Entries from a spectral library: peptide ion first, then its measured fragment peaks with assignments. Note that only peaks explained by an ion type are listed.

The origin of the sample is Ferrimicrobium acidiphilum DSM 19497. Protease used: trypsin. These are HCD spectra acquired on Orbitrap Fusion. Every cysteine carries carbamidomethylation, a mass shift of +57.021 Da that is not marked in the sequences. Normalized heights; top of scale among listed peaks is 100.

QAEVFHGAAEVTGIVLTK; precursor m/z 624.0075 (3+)
(248.16;9) y2,(347.67;9) b6-H2O^2,(361.24;13) y3,(366.24;8) y7^2,(376.18;12) b7-H2O^2,(411.70;15) b8-H2O^2
(412.19;7) b8-NH3^2,(447.22;11) b9-H2O^2,(460.31;14) y4,(511.74;19) b10-H2O^2,(557.27;7) b5-H2O,(618.00;100) p-H2O^3
(630.42;47) y6,(640.31;9) b13-H2O^2,(648.37;9) y13^2,(696.85;7) b14-H2O^2,(731.47;74) y7,(746.38;7) b15-H2O^2
(771.44;7) y15^2,(823.38;17) b8-NH3,(830.53;24) y8,(835.96;23) y16^2,(871.48;16) y17^2,(894.41;27) b9-NH3
(959.58;14) y9,(1023.45;66) b10-NH3,(1030.61;12) y10,(1122.52;18) b11-NH3,(1158.67;15) y12
Assignment confidence: 0.99

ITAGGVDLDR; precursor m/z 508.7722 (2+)
(129.07;1) int(AG),(145.10;7) int(TA-CO),(173.09;6) int(TA),(175.12;11) y1,(187.14;31) a2,(197.13;16) b2-H2O
(215.14;19) b2,(230.11;1) int(TAG),(268.17;7) b3-H2O,(287.14;1) int(TAGG),(290.15;1) y2,(386.20;2) y3-NH3
(401.71;1) y8^2,(403.23;11) y3,(443.23;2) y9-H2O^2,(452.23;1) y9^2,(499.77;1) p-H2O^2,(501.23;1) y4-NH3
(518.26;13) y4,(617.33;4) y5,(674.35;13) y6,(714.34;1) y7-NH3,(731.37;50) y7,(785.38;2) y8-NH3
(802.41;100) y8,(885.44;3) y9-H2O,(903.45;40) y9
Assignment confidence: 0.99

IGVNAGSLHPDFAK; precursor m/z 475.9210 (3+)
(129.10;32) y1-H2O,(143.12;17) a2,(147.11;16) y1,(158.09;12) int(NA-CO),(171.11;38) b2,(186.09;11) int(NA)
(271.14;24) int(GVN),(365.22;21) y3,(486.25;28) y9^2,(521.77;49) y10^2,(570.28;23) y11-NH3^2,(577.30;100) y5
(578.79;78) y11^2,(628.33;42) y12^2,(648.32;17) y13-NH3^2,(656.84;78) y13^2,(714.36;37) y6,(827.44;17) y7
(914.47;18) y8,(971.50;75) y9,(1042.53;29) y10,(1156.58;20) y11
Assignment confidence: 0.99